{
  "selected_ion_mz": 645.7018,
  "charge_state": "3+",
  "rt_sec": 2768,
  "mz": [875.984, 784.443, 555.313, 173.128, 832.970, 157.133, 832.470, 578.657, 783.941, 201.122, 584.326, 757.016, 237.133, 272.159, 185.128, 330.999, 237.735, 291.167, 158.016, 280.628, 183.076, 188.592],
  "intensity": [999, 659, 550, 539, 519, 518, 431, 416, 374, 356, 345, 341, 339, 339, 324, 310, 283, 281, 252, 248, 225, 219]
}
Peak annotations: a2 157.13, b2 185.13, b3 272.16, y15^3 555.31, y16^3 584.33, y14^2 783.94, y14^2 iso1 784.44, y15^2 832.47, y15^2 iso1 832.97, y16^2 875.98
Top candidate: ALSPAELIVVDRNPEALK - 60%

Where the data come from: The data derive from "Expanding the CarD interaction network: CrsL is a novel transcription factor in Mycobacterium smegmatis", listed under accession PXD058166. The material is from Mycolicibacterium smegmatis. FLAG pull-downs were used to find interaction partners of the essential transcription factor CarD and of ApeB in Mycobacterium smegmatis. Eluates from CarD-FLAG, ApeB-FLAG and untagged wild-type strains were analysed at exponential and stationary growth phase, one run each. Recorded for this sample: material: cells; genotype: wild type (untagged); time: stationary phase (24 h); medium: Middlebrook 7H9 with 0.2% glycerol and 0.05% Tween 80; extract: anti-FLAG immunoprecipitation eluate. Digestion of the proteins employed trypsin. Spectra were recorded on Orbitrap Fusion Lumos using HCD fragmentation.